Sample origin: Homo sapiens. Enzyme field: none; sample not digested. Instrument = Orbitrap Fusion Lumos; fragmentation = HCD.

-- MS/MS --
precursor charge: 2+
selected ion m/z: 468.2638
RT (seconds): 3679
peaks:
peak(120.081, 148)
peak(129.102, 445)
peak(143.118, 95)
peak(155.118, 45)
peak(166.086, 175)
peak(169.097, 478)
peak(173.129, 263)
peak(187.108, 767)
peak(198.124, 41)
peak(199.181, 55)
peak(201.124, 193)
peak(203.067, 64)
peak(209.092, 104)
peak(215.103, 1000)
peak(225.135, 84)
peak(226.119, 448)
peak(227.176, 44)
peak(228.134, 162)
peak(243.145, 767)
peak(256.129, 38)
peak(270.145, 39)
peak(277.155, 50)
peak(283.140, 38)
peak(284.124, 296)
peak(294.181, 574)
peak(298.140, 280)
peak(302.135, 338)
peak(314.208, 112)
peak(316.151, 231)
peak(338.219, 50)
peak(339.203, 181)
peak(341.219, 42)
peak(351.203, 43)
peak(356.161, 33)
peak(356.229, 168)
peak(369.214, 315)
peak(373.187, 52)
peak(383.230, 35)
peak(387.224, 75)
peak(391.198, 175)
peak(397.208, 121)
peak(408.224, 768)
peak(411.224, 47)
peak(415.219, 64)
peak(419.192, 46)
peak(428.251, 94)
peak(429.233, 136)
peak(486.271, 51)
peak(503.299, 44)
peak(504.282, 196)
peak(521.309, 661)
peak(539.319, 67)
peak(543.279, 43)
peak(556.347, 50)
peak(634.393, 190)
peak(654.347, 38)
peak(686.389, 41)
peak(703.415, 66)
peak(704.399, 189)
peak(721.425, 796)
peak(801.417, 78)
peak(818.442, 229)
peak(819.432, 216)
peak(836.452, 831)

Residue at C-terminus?
Phenylalanine [F].

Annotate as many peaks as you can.
166.09 is y1 | 294.18 is y2 | 408.22 is y3 | 521.31 is y4 | 634.39 is y5 | 721.43 is y6 | 836.45 is y7 | 215.10 is b2 | 302.14 is b3 | 415.22 is b4 | 277.16 is y2-17 | 391.20 is y3-17 | 503.30 is y4-18 | 504.28 is y4-17 | 703.42 is y6-18 | 704.40 is y6-17 | 818.44 is y7-18 | 819.43 is y7-17 | 284.12 is b3-18 | 397.21 is b4-18 | 187.11 is a2 | 387.22 is a4 | 173.13 is internal-SL-28 | 199.18 is internal-LI-28 | 201.12 is internal-SL | 203.07 is internal-DS | 227.18 is internal-LI | 228.13 is internal-IN | 243.15 is internal-NK | 298.14 is internal-DSL-18 | 314.21 is internal-SLI | 316.15 is internal-DSL | 341.22 is internal-LIN | 356.23 is internal-INK | 428.25 is internal-SLIN | 429.23 is internal-DSLI | 120.08 is immonium F

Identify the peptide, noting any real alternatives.
VDSLINKF (prob. 0.99)

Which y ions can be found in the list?
y1, y2, y3, y4, y5, y6 and y7.